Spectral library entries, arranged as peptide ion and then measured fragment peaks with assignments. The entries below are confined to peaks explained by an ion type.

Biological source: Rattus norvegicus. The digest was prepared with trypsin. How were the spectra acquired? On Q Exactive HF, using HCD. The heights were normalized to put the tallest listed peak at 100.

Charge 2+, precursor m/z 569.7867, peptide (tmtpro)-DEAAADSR
1) 143.081   1 = AA internal
2) 157.108   2 = y1-H2O
3) 158.093   12 = y1-NH3
4) 175.119   26 = y1
5) 244.141   3 = y2-H2O
6) 245.124   9 = y2-NH3
7) 258.108   2 = AAD internal
8) 262.151   100 = y2
9) 272.124   1 = EAA internal
10) 305.214   2 = whole tag
11) 345.140   1 = AADS internal
12) 360.152   3 = y3-NH3
13) 377.177   2 = y3
14) 420.241   6 = b1
15) 431.188   1 = y4-NH3
16) 448.215   1 = y4
17) 502.225   1 = y5-NH3
18) 519.252   1 = y5
19) 521.289   3 = a2
20) 549.284   7 = b2
21) 590.289   5 = y6
22) 592.325   1 = a3
23) 620.321   8 = b3
24) 691.358   7 = b4
25) 701.320   2 = y7-H2O
26) 719.332   13 = y7
27) 762.392   2 = b5
28) 877.421   5 = b6
Match probability: 99%

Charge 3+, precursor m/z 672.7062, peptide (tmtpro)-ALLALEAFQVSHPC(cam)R
1) 120.081   56 = imm. F
2) 157.134   6 = LA-CO internal
3) 158.093   4 = y1-NH3
4) 175.119   24 = y1
5) 185.129   8 = LA internal
6) 191.118   9 = AF-CO internal
7) 197.103   5 = SH-CO internal
8) 215.139   4 = LE-CO internal
9) 219.113   4 = AF internal
10) 225.098   7 = SH internal
11) 230.096   5 = PC(cam)-CO internal
12) 235.119   6 = HP internal
13) 243.134   16 = LE internal
14) 258.091   13 = PC(cam) internal
15) 276.134   13 = FQ internal
16) 285.134   3 = y4++
17) 305.214   6 = whole tag
18) 314.171   7 = ALE internal
19) 318.123   9 = y2-NH3
20) 324.166   5 = VSH internal
21) 335.149   5 = y2
22) 347.171   4 = AFQ internal
23) 348.256   7 = a1
24) 376.251   43 = b1
25) 415.176   33 = y3-NH3
26) 432.202   60 = y3
27) 461.340   5 = a2
28) 489.335   76 = b2
29) 569.262   15 = y4
30) 574.425   8 = a3
31) 602.420   100 = b3
32) 656.293   45 = y5
33) 755.362   34 = y6
34) 786.541   30 = b5
35) 865.409   3 = y7-H2O
36) 866.393   9 = y7-NH3
37) 883.420   22 = y7
38) 915.584   18 = b6
39) 986.621   12 = b7
40) 1030.489   18 = y8
41) 1101.526   15 = y9
42) 1230.568   9 = y10
Match probability: 99%

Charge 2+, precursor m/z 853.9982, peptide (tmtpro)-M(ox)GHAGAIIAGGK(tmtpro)
1) 305.214   88 = whole tag
2) 445.274   34 = b2-CH4SO
3) 451.320   68 = y1
4) 452.250   25 = b1
5) 508.341   37 = y2
6) 509.270   11 = b2
7) 565.364   99 = y3
8) 582.332   93 = b3-CH4SO
9) 618.335   23 = a3
10) 636.400   95 = y4
11) 646.331   35 = b3
12) 653.369   48 = b4-CH4SO
13) 710.392   48 = b5-CH4SO
14) 717.368   13 = b4
15) 749.485   60 = y5
16) 774.388   14 = b5
17) 781.426   100 = b6-CH4SO
18) 821.998   58 = p-CH4SO++
19) 845.425   25 = b6
20) 862.567   24 = y6
21) 894.511   92 = b7-CH4SO
22) 933.602   26 = y7
23) 958.510   20 = b7
24) 990.629   38 = y8
25) 1007.595   56 = b8-CH4SO
26) 1061.665   29 = y9
27) 1078.630   18 = b9-CH4SO
28) 1135.654   11 = b10-CH4SO
29) 1198.719   11 = y10
Match probability: 99%